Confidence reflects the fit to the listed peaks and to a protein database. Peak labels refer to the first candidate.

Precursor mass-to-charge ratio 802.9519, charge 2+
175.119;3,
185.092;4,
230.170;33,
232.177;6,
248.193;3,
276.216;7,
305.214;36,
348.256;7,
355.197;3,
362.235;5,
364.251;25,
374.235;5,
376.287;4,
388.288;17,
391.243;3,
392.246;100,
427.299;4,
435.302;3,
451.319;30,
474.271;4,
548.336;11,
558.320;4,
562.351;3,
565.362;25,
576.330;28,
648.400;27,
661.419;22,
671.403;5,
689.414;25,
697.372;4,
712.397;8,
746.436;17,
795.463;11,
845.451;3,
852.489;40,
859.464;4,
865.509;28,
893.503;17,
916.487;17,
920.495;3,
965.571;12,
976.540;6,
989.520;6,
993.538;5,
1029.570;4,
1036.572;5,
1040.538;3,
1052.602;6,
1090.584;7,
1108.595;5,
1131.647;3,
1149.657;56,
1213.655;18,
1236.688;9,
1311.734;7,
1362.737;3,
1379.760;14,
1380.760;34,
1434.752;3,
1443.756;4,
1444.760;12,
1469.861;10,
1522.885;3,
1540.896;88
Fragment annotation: 451.319 = y1 +K[TMTpro]; 565.362 = y2 +N; 712.397 = y3 +M[Oxidation]; 859.464 = y4 +F; 916.487 = y5 +G; 1029.570 = y6 +I; 1213.655 = y8 +PS; 392.246 = b1 +[TMTpro]-S; 576.330 = b3 +PS; 689.414 = b4 +I; 746.436 = b5 +G; 893.503 = b6 +F; 1040.538 = b7 +M[Oxidation]; 648.400 = y3-CH4SO; 795.463 = y4-CH4SO; 852.489 = y5-CH4SO; 965.571 = y6-CH4SO; 1052.602 = y7-CH4SO; 1149.657 = y8-CH4SO; 558.320 = b3-H2O; 671.403 = b4-H2O; 976.540 = b7-CH4SO; 1090.584 = b8-CH4SO; 364.251 = a1; 548.336 = a3; 661.419 = a4; 865.509 = a6; 355.197 = int. PSIG; 305.214 = cleaved tag
Putative peptide: [TMTpro]-SPSIGFM[Oxidation]NK[TMTpro]
Assignment confidence: 99%
Chemical formula: C59[13C]14H119N13[15N]4O20S | Monoisotopic mass: 1603.8889 Da | Mass error: +0.2 ppm | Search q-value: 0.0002 | Protein match: Ubiquitin-conjugating enzyme E2 H (Ube2h, P62257) | Location: 65-73 | Organism: Mus musculus | Measured neutral mass: 1603.889 Da | Order taken from the database: P2-S3

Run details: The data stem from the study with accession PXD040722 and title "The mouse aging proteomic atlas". Biological source: Mus musculus. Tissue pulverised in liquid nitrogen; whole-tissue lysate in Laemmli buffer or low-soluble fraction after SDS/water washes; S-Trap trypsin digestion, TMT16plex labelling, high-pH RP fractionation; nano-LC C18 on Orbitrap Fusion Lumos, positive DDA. Experimental condition: strain: C57BL/6J; genotype: wild type; mixed in run: ages 6, 15, 24 and 30 months. Enzyme used for proteolysis: trypsin. The experiment used Orbitrap Fusion Lumos as its mass spectrometer.